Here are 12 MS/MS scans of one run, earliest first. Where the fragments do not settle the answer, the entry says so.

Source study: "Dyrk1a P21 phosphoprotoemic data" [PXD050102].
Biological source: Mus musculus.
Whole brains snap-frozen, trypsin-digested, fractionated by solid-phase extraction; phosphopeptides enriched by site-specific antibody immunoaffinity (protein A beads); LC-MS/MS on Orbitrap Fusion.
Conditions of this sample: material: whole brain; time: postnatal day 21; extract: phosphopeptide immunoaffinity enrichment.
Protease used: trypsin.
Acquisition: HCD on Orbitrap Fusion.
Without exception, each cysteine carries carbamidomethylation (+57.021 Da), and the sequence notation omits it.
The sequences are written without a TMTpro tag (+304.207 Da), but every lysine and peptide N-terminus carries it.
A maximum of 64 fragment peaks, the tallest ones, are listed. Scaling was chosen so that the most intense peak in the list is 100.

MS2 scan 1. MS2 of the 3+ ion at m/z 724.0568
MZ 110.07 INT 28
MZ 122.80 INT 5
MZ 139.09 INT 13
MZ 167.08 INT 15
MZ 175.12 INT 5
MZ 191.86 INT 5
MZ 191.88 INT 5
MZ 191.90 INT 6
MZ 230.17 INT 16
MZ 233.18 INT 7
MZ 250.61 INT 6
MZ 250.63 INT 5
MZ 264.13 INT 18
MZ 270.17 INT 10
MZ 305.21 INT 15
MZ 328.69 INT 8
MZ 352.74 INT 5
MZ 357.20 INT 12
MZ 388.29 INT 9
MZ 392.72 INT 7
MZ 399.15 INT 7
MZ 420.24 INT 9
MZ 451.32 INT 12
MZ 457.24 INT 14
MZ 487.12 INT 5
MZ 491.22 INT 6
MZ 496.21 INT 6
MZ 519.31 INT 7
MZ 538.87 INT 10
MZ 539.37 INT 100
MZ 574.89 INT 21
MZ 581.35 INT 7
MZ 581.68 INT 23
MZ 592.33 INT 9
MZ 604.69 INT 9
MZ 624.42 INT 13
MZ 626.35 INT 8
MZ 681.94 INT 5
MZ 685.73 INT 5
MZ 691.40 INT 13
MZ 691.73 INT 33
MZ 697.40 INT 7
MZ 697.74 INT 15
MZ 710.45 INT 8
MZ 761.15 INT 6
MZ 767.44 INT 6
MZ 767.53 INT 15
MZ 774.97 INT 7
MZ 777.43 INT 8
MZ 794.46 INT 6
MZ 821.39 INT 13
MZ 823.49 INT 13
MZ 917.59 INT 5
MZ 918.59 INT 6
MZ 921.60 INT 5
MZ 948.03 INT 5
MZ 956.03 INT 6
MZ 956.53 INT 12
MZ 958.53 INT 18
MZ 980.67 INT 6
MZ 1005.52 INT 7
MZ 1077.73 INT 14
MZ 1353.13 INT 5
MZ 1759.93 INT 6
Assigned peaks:
- 451.32: y1 +K
- 420.24: b1 +D
- 592.33: b3 +TA
- 821.39: b5 +ND
- 1005.52: b7 +LA
- 691.40: prec-98^3
- 305.21: intact tag
Proposed peptides:
1. DTANDLAKDS[Phospho]K, probability 55%
2. something unlisted, probability 45%

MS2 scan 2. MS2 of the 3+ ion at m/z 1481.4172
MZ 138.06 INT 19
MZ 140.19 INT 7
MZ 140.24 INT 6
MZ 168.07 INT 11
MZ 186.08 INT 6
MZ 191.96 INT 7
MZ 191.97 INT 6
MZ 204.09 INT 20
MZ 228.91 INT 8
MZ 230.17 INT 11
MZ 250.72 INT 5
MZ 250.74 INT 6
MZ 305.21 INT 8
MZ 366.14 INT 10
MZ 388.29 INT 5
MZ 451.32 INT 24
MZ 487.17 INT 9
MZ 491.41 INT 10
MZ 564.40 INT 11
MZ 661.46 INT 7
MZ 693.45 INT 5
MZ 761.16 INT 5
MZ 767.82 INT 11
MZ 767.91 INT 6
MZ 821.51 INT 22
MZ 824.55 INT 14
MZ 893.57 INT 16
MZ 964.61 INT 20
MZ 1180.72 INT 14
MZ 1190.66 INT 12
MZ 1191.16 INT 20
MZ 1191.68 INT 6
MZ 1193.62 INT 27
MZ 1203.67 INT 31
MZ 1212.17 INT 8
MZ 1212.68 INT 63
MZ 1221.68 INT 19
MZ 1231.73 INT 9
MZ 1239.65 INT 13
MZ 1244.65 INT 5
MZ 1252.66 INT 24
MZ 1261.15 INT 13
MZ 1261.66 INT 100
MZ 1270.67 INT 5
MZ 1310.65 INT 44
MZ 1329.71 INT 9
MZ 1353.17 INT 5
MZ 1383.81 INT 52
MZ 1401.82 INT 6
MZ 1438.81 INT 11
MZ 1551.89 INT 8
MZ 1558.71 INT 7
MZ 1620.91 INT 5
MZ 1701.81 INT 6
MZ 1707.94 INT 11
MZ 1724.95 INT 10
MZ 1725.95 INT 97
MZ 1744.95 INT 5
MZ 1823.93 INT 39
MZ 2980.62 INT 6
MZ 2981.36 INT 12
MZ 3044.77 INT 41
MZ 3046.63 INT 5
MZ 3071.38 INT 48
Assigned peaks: none
Proposed peptides: no peptide assigned

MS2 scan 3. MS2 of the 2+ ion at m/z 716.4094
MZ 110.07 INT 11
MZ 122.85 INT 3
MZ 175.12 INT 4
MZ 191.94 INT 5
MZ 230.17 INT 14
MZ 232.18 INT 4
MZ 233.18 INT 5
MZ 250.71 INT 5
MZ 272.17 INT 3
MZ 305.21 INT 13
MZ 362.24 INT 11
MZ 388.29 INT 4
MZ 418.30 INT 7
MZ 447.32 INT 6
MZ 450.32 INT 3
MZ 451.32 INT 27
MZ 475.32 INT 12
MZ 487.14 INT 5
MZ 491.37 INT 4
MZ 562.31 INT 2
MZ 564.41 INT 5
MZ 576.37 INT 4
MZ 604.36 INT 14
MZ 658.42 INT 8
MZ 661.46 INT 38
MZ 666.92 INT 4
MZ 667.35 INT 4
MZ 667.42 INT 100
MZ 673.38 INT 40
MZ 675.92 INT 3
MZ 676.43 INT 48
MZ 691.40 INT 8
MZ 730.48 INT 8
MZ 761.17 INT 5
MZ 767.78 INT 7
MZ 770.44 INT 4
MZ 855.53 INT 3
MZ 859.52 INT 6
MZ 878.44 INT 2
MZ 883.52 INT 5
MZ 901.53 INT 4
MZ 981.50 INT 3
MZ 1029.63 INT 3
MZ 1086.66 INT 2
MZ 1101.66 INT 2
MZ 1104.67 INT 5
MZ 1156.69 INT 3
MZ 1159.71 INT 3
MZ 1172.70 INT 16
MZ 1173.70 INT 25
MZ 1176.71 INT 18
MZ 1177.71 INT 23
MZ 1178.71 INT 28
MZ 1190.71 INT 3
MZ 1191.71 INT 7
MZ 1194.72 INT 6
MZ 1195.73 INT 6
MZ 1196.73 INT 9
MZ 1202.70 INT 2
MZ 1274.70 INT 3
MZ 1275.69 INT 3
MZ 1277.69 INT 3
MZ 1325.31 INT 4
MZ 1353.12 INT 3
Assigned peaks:
- 451.32: y1 +K
- 564.41: y2 +L
- 661.46: y3 +P
- 362.24: b1 +G
- 475.32: b2 +L
- 604.36: b3 +E
- 981.50: b6 +S[Phospho]PL
- 730.48: y4-98
- 859.52: y5-98
- 673.38: b4-98
- 770.44: b5-98
- 883.52: b6-98
- 447.32: a2
- 576.37: a3
- 667.42: prec-98^2
- 305.21: intact tag
Proposed peptides:
1. GLES[Phospho]PLK, probability 85%
2. something unlisted, probability 15%
Formula: C49[13C]14H109N10[15N]4O20P
Mass error: +0.8 ppm

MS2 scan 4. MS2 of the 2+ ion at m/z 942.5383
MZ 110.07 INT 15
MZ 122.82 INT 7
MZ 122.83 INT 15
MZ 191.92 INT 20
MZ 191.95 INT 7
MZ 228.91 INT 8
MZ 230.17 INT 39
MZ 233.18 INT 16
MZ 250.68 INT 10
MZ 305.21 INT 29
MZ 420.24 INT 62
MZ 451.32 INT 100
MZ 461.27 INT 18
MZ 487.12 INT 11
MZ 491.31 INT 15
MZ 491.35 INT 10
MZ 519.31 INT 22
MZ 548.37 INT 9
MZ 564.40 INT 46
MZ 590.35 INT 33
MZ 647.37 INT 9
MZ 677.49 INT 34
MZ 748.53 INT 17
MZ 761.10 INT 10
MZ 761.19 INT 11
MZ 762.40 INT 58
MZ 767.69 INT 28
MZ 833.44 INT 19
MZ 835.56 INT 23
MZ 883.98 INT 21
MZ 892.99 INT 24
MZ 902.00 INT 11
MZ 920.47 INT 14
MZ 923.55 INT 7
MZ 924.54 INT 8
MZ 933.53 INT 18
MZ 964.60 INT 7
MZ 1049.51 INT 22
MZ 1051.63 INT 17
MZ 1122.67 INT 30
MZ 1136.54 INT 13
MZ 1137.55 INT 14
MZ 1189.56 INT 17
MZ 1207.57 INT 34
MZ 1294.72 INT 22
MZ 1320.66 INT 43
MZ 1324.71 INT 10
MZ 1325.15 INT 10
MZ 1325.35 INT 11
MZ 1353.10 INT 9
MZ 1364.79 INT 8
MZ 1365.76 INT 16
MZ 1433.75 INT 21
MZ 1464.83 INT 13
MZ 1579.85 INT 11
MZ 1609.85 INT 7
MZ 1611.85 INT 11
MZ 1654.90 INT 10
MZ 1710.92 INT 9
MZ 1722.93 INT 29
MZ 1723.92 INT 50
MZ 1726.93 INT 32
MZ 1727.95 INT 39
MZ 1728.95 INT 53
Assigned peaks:
- 451.32: y1 +K
- 564.40: y2 +L
- 677.49: y3 +L
- 748.53: y4 +A
- 835.56: y5 +S
- 964.60: y6 +E
- 1051.63: y7 +S
- 1122.67: y8 +A
- 1294.72: y10 +GD
- 1365.76: y11 +A
- 1464.83: y12 +V
- 420.24: b1 +D
- 519.31: b2 +V
- 590.35: b3 +A
- 647.37: b4 +G
- 762.40: b5 +D
- 833.44: b6 +A
- 920.47: b7 +S
- 1049.51: b8 +E
- 1136.54: b9 +S
- 1207.57: b10 +A
- 1320.66: b11 +L
- 1433.75: b12 +L
- 1189.56: b10-18
- 933.53: prec-18^2
- 305.21: intact tag
- 1137.55: b9 M+1
Proposed peptides:
1. DVAGDASESALLK, probability 99%
Formula: C69[13C]14H140N16[15N]4O28
Mass error: +6.5 ppm

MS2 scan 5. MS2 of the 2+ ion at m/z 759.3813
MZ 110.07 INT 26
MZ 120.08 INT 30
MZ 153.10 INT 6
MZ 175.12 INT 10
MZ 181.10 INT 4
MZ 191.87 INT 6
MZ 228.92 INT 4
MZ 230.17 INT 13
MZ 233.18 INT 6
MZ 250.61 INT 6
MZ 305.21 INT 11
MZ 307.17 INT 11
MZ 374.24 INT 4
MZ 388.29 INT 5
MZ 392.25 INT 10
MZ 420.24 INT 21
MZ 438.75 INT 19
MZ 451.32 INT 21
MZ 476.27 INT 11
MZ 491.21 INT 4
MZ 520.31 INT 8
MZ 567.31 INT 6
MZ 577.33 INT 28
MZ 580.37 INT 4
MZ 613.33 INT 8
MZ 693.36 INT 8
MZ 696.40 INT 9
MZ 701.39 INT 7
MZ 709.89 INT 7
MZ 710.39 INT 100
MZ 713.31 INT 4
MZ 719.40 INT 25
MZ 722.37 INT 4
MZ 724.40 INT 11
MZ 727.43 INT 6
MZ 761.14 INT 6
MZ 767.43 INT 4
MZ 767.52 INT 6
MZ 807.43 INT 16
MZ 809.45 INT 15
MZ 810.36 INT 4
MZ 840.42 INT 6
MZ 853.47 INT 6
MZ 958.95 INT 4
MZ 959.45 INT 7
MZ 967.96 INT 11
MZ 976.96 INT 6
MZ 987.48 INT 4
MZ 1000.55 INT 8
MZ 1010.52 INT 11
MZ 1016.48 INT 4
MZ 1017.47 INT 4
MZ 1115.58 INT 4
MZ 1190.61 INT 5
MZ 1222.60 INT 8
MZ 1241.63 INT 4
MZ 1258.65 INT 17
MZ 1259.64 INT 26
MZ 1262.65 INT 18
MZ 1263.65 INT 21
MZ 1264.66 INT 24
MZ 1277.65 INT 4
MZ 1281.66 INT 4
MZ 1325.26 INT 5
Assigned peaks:
- 451.32: y1 +K
- 580.37: y2 +E
- 727.43: y3 +F
- 420.24: b1 +D
- 567.31: b2 +F
- 853.47: y5-98
- 1000.55: y6-98
- 693.36: b4-98
- 840.42: b5-98
- 392.25: a1
- 710.39: prec-98^2
- 120.08: imm F
- 305.21: intact tag
Proposed peptides:
1. DFGS[Phospho]FEK, probability 65%
2. something unlisted, probability 35%

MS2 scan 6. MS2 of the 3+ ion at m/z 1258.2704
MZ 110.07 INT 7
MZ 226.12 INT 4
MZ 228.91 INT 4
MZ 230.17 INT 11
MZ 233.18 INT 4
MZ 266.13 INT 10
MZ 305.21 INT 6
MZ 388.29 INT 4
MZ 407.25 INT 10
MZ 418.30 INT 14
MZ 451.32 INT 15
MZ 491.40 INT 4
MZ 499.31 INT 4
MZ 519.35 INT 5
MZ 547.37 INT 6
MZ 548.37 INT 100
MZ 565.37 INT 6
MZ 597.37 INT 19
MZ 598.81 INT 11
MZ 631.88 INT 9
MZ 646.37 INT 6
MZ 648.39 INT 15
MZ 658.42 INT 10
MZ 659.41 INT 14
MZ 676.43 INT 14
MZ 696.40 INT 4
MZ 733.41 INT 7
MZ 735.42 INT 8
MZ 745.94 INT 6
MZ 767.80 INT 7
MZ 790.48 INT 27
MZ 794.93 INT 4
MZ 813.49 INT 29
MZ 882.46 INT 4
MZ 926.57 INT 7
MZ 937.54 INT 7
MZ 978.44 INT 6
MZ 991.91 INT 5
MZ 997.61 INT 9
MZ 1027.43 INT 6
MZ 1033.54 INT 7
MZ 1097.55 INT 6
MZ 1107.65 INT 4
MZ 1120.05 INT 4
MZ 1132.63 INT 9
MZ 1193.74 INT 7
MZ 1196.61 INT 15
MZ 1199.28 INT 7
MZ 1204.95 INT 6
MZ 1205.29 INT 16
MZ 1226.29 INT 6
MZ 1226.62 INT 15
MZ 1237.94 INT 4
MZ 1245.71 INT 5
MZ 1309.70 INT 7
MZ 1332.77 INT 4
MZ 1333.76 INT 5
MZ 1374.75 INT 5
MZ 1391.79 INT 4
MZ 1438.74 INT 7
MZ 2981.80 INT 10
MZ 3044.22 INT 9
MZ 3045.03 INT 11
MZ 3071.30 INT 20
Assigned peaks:
- 451.32: y1 +K
- 548.37: y2 +P
- 676.43: y3 +Q
- 813.49: y4 +H
- 407.25: y4^2
- 926.57: y5 +I
- 997.61: y6 +A
- 499.31: y6^2
- 1193.74: y8 +PV
- 597.37: y8^2
- 794.93: y11^2 +VES[Phospho]
- 418.30: b1 +L
- 519.35: b2 +T
- 648.39: b3 +E
- 658.42: y3-18
- 659.41: y3-17
- 631.88: y9-98^2
- 1391.79: y10-98
- 696.40: y10-98^2
- 745.94: y11-98^2
- 1120.05: y18-98^2
- 226.12: internal QP
- 266.13: internal HQ
- 646.37: internal PVAIHQ
- 110.07: imm H
- 305.21: intact tag
Proposed peptides:
1. LTETMTNVLEGDSMDQDVES[Phospho]PVAIHQPK, probability 90%
Formula: C145[13C]14H261N36[15N]4O58PS2
Mass error: -9.0 ppm

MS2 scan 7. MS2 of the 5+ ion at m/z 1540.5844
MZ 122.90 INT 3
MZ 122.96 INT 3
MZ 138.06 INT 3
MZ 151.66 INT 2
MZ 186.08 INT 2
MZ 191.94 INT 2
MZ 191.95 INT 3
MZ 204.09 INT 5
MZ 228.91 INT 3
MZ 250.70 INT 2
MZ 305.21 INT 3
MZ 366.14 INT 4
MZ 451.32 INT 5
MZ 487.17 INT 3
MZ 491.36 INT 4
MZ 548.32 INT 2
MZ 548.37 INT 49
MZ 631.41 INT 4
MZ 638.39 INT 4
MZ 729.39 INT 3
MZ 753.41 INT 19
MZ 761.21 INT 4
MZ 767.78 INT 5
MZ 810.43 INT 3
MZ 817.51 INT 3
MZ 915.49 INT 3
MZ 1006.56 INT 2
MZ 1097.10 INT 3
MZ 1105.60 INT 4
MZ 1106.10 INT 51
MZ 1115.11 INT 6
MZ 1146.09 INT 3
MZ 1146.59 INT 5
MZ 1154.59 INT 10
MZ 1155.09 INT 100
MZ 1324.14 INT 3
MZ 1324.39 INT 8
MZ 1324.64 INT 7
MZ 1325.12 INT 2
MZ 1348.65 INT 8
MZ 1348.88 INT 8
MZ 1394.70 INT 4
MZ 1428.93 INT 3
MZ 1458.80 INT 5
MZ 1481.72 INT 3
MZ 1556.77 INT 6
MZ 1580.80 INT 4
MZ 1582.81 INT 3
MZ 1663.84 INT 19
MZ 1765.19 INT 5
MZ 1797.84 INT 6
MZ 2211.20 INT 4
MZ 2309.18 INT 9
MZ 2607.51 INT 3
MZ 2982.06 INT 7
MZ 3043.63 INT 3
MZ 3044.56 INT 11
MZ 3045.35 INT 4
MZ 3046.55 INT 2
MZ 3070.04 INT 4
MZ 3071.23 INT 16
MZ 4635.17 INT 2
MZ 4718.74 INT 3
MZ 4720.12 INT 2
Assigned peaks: none
Proposed peptides: no confident match

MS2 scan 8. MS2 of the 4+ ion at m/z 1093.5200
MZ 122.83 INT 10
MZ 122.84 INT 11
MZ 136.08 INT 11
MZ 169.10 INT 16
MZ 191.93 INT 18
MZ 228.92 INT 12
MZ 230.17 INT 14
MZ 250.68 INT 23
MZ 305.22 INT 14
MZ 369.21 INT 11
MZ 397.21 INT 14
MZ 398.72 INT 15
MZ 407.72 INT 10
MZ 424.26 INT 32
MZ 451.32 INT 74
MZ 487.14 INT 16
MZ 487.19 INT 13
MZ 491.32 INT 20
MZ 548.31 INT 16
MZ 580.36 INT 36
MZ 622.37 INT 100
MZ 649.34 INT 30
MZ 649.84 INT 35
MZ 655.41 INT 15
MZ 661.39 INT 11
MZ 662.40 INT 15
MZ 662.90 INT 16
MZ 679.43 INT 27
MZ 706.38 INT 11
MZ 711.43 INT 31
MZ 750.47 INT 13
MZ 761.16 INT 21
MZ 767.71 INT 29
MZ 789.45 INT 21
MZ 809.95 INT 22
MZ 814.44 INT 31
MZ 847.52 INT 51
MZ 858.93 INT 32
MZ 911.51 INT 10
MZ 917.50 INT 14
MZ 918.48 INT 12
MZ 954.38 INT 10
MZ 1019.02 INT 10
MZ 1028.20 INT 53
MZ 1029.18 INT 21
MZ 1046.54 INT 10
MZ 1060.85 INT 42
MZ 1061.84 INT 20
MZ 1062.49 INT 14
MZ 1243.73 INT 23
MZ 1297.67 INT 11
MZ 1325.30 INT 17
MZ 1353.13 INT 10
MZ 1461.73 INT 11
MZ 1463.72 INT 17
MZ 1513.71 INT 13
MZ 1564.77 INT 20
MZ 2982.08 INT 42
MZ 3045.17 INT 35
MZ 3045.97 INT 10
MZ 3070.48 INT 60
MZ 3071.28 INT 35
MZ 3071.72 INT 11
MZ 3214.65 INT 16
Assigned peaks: none
Proposed peptides: no peptide assigned

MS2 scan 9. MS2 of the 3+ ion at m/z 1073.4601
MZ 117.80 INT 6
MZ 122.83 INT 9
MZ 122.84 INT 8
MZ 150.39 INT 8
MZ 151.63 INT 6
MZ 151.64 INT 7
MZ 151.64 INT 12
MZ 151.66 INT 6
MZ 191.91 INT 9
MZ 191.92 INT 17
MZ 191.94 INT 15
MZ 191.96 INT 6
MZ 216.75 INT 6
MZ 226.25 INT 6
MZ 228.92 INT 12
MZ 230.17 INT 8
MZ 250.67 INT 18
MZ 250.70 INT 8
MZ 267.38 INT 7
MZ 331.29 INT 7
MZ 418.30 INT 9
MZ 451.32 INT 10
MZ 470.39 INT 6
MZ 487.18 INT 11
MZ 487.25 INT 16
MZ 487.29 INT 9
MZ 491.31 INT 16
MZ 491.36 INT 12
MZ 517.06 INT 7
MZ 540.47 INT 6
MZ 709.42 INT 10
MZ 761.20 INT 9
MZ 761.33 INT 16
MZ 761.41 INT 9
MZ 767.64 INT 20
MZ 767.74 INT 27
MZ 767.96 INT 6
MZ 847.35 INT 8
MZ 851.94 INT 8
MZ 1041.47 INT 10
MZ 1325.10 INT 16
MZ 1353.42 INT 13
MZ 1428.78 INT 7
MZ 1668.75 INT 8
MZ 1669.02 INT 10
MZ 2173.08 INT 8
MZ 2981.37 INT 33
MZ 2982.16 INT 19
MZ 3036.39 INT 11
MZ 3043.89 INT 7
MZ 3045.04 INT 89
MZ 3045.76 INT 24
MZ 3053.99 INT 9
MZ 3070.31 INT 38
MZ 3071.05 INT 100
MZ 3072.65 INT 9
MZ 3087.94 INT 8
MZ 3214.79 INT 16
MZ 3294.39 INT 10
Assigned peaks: none
Proposed peptides: unassigned

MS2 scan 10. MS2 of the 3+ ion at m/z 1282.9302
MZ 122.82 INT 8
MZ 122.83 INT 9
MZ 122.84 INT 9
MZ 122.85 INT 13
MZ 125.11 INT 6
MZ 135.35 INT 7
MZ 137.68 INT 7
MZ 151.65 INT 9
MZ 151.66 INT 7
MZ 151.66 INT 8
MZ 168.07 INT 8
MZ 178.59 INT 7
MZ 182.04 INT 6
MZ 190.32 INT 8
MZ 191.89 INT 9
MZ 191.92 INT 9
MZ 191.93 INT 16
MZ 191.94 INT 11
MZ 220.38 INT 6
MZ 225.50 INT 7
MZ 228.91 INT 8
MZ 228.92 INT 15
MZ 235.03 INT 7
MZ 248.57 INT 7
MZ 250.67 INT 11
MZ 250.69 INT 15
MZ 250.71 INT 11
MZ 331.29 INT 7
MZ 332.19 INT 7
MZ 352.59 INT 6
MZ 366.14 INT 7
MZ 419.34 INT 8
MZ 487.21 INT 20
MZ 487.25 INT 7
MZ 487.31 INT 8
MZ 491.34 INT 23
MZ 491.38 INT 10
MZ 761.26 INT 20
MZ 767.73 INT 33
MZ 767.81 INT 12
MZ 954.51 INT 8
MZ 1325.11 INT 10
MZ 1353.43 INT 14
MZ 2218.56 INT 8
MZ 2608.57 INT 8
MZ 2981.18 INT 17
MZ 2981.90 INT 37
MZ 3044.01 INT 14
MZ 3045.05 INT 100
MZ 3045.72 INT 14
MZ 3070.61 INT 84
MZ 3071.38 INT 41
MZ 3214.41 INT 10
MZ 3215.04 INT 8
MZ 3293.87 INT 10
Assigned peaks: none
Proposed peptides: no confident match

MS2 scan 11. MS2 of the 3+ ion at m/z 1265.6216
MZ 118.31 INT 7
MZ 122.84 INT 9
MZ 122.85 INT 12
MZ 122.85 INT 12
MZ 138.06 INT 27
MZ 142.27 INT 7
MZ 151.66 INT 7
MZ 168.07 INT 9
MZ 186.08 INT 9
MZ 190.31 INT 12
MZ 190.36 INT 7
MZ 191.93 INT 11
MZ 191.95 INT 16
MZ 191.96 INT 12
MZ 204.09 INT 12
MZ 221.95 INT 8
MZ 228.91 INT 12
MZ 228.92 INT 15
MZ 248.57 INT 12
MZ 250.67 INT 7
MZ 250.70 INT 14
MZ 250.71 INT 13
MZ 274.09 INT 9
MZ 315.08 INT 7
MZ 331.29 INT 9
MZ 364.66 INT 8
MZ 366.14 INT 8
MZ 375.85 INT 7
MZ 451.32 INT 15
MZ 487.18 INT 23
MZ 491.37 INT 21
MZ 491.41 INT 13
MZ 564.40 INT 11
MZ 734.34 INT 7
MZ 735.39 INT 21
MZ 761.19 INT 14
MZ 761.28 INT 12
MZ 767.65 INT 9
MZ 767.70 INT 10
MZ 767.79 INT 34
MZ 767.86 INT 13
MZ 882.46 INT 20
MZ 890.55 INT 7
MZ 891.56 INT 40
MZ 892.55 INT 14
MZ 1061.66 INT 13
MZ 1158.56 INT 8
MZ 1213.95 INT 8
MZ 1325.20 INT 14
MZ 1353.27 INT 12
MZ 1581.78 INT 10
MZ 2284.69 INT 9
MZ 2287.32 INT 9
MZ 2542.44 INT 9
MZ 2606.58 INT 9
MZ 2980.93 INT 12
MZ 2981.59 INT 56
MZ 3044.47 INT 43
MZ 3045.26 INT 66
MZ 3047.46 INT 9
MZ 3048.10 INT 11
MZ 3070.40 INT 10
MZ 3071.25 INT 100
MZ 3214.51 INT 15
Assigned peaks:
- 451.32: y1 +K
- 564.40: y2 +L
- 891.56: y5 +PTE
- 1061.66: y7 +GL
- 735.39: b4
- 882.46: b5 +F
Proposed peptides:
1. DLSDFPS[Phospho]LENGTGTNDEDELSLGLPTELK, probability 55%
2. DLSDFPSLENGTGTNDEDELS[Phospho]LGLPTELK, probability 20%
3. DLSDFPSLENGT[Phospho]GTNDEDELSLGLPTELK, probability 5%
4. DLSDFPSLENGTGT[Phospho]NDEDELSLGLPTELK, probability 5%

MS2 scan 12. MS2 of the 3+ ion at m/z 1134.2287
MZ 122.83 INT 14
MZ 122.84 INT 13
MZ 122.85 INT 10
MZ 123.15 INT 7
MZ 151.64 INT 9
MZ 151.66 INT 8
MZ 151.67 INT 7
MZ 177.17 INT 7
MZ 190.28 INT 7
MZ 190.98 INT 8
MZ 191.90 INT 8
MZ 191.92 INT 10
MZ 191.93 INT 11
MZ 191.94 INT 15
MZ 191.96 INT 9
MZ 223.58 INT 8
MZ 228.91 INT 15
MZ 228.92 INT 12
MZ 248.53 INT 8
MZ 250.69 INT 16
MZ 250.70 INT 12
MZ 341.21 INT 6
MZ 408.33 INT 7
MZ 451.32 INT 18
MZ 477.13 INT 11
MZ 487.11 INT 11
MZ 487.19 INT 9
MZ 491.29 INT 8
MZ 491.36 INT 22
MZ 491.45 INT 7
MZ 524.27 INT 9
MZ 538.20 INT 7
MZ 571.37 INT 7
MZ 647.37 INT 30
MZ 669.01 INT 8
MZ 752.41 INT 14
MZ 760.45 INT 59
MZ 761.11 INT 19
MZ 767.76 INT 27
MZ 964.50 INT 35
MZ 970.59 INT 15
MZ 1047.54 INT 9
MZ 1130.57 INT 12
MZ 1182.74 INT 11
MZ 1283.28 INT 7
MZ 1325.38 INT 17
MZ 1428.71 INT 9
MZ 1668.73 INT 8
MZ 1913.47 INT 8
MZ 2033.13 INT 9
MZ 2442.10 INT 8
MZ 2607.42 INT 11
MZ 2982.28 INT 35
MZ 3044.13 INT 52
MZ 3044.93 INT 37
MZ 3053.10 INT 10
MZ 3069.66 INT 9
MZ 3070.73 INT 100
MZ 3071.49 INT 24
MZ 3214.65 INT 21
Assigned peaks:
- 451.32: y1 +K
- 752.41: y4 +GDE
- 964.50: y6 +PD
- 647.37: b3 +ENV
- 760.45: b4 +I
- 970.59: b6 +PL
- 1182.74: b8 +LV
- 1047.54: y7-98
- 524.27: y7-98^2
Proposed peptides:
1. ENVIPLLVTS[Phospho]NSDQFLTT[Phospho]PDGDEK, probability 25%
2. ENVIPLLVTSNSDQFLT[Phospho]T[Phospho]PDGDEK, probability 25%
3. ENVIPLLVTSNS[Phospho]DQFLTT[Phospho]PDGDEK, probability 20%
4. ENVIPLLVT[Phospho]SNSDQFLTT[Phospho]PDGDEK, probability 15%
5. something unlisted, probability 15%